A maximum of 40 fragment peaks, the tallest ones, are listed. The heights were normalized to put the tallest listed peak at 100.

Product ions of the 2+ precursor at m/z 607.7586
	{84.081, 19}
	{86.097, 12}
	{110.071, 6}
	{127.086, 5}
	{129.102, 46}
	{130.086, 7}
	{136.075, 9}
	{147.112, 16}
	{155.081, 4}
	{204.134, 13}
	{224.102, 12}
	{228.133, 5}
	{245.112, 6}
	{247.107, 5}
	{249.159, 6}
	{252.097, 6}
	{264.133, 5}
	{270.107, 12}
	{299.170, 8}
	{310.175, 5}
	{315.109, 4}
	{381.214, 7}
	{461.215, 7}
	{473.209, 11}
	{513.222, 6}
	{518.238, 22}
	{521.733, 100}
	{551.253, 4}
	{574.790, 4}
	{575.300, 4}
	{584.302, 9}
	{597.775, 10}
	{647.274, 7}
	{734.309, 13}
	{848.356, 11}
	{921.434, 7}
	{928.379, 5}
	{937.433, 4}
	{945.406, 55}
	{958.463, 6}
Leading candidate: DGPPNSEGPC[Carbamidomethyl]GK
Certainty: 99%
Alternative assignments: nothing close
Mods: carbamidomethylation on C10; Formula: C48H75N15O20S; Precursor error: -0.6 ppm; Matched intensity: 74%; Bonds covered: 9 of 11; From protein: Laminin subunit beta-2 (100123956, A0A7M7H7N2); Protein positions: 665-676
Fragment assignments:
- 84.081: K-NH3 immonium
- 127.086: GP-CO internal
- 129.102: y1-H2O
- 130.086: y1-NH3
- 147.112: y1
- 155.081: GP internal
- 204.134: y2
- 252.097: b3-H2O
- 270.107: b3
- 315.109: GPC[Carbamidomethyl] internal
- 461.215: y4
- 473.209: y9 2+
- 513.222: y10-NH3 2+
- 518.238: y5
- 521.733: y10 2+
- 647.274: y6
- 734.309: y7
- 848.356: y8
- 928.379: y9-NH3
- 945.406: y9

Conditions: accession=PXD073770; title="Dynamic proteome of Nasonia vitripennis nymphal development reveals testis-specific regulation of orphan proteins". The sample was sourced from Nasonia vitripennis. The peptides come from proteins digested with trypsin. MS instrument: Q Exactive HF.